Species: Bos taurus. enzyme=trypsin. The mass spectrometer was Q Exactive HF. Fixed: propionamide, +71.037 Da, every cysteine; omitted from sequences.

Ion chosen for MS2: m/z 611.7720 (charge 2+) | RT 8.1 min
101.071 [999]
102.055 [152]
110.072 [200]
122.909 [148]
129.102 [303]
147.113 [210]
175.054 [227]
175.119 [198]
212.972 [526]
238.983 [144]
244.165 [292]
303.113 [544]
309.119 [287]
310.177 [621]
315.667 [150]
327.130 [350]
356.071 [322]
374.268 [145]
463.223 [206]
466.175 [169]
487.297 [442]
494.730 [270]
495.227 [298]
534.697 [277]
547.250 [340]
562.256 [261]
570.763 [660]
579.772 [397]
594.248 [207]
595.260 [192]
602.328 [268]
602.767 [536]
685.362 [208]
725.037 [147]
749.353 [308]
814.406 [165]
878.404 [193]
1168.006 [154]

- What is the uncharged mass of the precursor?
  1221.529 Da = 2 × (m/z − 1.00728).

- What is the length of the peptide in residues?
  Residue count: 10.

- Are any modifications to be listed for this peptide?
  Yes, this peptide has oxidation on M5.

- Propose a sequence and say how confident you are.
  * ESQEM[+15.9949]DSRPK (prob. 0.99)

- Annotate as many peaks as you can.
    101.071 immonium Q
  102.055 a(1)
  129.102 y(1)-H2O
  147.113 y(1)
  244.165 y(2)
  327.130 b(3)-H2O
  487.297 y(4)
  494.730 y(8)-H2O++
  495.227 y(8)-NH3++
  547.250 y(9)++
  579.772 prec-CH4SO++
  602.328 y(5)
  602.767 prec-H2O++
  685.362 y(6)-CH4SO
  749.353 y(6)
  814.406 y(7)-CH4SO
  878.404 y(7)